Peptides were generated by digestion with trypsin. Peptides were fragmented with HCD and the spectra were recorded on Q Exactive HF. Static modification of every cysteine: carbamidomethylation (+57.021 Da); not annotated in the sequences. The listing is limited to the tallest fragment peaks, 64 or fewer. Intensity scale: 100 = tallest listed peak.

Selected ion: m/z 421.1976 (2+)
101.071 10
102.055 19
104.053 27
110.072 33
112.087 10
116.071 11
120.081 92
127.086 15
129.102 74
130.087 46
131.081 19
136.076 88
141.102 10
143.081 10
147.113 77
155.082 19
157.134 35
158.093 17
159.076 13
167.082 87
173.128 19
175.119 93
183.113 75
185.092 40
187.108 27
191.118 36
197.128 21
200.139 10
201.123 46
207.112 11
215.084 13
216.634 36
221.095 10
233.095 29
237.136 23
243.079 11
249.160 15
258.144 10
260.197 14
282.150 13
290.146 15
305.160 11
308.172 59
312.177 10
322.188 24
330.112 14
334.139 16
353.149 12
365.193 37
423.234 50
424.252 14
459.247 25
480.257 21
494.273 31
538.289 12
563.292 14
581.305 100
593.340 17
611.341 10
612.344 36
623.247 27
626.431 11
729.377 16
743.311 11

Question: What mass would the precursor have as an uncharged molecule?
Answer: Taking the proton mass 1.00728 off the m/z and then multiplying by 2 gives 840.381 Da.

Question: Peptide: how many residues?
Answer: The peptide has 7 residues.

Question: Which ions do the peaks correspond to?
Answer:
y_1 +R 175.119
y_2 +F 322.188
y_3 +T 423.234
y_4 +A 494.273
y_5 +S 581.305
y_1-NH3 158.093
y_2-NH3 305.160
y_5-H2O 563.292
y_5-H2O^2 282.150
b_2-H2O 243.079
b_3-H2O 330.112
a_1 102.055
a_2 233.095
imm M 104.053
imm R-NH3 112.087
imm F 120.081

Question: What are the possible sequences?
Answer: EMSATFR
Certainty: 99%

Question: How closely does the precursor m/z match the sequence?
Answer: The computed m/z is 421.1973; the error is therefore +0.8 ppm.